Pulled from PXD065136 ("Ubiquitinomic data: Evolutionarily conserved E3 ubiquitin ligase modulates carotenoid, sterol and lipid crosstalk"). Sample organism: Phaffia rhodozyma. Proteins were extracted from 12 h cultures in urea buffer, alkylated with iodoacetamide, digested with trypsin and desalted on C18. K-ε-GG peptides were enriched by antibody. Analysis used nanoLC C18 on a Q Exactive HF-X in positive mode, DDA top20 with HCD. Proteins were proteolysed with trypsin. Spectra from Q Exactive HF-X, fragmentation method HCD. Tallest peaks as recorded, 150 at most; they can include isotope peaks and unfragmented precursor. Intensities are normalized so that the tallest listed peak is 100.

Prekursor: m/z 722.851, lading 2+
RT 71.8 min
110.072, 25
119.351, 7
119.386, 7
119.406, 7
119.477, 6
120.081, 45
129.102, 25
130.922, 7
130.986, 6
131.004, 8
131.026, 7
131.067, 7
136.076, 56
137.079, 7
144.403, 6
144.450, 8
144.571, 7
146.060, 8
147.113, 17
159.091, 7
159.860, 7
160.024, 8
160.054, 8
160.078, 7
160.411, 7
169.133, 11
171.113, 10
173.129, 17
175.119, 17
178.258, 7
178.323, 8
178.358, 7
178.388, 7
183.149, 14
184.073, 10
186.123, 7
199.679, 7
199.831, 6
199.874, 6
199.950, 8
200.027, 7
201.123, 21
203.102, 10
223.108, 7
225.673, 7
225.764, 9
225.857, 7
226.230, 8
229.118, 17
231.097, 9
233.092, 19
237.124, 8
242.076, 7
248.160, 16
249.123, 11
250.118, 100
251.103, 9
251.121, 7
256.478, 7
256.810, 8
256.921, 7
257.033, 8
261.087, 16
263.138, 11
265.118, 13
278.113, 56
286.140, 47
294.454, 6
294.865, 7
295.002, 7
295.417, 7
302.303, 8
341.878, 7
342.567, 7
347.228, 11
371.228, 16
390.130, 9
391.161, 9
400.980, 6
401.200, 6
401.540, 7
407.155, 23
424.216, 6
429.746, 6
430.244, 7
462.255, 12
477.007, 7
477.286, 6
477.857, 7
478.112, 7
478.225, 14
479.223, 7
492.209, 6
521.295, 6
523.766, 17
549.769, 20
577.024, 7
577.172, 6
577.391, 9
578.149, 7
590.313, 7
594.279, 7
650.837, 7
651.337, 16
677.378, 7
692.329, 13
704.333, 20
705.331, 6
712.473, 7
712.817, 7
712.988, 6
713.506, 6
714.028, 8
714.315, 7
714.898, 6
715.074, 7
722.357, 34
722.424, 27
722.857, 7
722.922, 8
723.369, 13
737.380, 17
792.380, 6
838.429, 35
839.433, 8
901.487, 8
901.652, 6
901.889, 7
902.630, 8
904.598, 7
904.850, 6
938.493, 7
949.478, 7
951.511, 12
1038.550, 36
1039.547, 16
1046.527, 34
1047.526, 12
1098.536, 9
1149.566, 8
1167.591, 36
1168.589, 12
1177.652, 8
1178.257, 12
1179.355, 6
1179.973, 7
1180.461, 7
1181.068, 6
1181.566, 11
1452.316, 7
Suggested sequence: NYESLTFQDVTK
Estimated confidence: 0.99
Elemental formula: C64H97N15O23; Calculated monoisotopic mass: 1443.6882 Da; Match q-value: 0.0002; Order not shown by the fragments: N1-Y2
Fragment ions:
imm(F)	120.081
y1-H2O	129.102
imm(Y)	136.076
imm(Y) 13C	137.079
y1	147.113
y2	248.160
a2	250.118
a2 13C	251.121
b2-NH3	261.087
b2	278.113
y3	347.228
b3-NH3	390.130
int FQD	391.161
b3	407.155
y4	462.255
int TFQD	492.209
y5	590.313
y6	737.380
y7	838.429
y7 13C	839.433
y8	951.511
y9	1038.550
y9 13C	1039.547
y10	1167.591
y10 13C	1168.589